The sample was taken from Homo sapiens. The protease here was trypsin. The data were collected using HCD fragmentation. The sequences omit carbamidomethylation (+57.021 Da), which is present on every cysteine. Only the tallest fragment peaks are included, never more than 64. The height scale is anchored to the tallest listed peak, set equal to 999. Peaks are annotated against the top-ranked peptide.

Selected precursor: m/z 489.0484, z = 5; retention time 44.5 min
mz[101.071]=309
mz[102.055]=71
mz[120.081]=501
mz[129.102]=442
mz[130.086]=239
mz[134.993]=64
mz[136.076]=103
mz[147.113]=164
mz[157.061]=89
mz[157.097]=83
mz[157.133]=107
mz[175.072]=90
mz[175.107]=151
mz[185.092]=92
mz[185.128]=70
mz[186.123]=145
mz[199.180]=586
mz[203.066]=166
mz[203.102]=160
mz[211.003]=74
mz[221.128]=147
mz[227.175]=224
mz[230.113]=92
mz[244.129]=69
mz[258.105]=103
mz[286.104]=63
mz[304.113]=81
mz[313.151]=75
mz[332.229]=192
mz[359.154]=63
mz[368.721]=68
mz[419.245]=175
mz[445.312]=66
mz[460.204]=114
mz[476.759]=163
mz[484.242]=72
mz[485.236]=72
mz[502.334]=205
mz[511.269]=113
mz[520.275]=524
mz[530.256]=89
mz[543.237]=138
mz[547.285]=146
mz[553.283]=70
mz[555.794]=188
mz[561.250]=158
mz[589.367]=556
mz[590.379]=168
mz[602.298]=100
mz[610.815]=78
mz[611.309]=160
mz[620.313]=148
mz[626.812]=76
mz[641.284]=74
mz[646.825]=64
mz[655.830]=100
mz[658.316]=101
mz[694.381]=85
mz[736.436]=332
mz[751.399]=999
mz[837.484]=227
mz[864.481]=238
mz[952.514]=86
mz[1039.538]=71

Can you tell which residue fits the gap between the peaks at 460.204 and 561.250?
The peaks are 101.046 apart, matching threonine (T) with residue mass 101.048.

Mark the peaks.
mz,ion
147.113,y1 +K
332.229,y3 +GK
445.312,y4 +I
502.334,y5 +G
589.367,y6 +S
736.436,y7 +F
368.721,y7(2+)
837.484,y8 +T
419.245,y8(2+)
952.514,y9 +D
476.759,y9(2+)
1039.538,y10 +S
520.275,y10(2+)
555.794,y11(2+) +A
203.102,b2 +TT
460.204,b4 +QE
561.250,b5 +T
602.298,b11(2+)
129.102,y1-18
130.086,y1-17
511.269,y10-18(2+)
547.285,y11-17(2+)
610.815,y12-18(2+)
611.309,y12-17(2+)
185.092,b2-18
313.151,b3-18
543.237,b5-18
175.107,a2
175.072,int SD-28
186.123,int GK
203.066,int SD
230.113,int TQ
244.129,int DK
286.104,int SDT-18
304.113,int SDT
359.154,int TQE
101.071,Imm-Q
102.055,Imm-E
120.081,Imm-F

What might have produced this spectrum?
TTQETIDKTANQASDTFSGIGKK, probability 0.99
Further peaks fit a co-eluting peptide: ILGPLSYSK/2 at m/z 489.29, with b2 227.175, y4 484.242, y6 694.381, y7 751.399, y8 864.481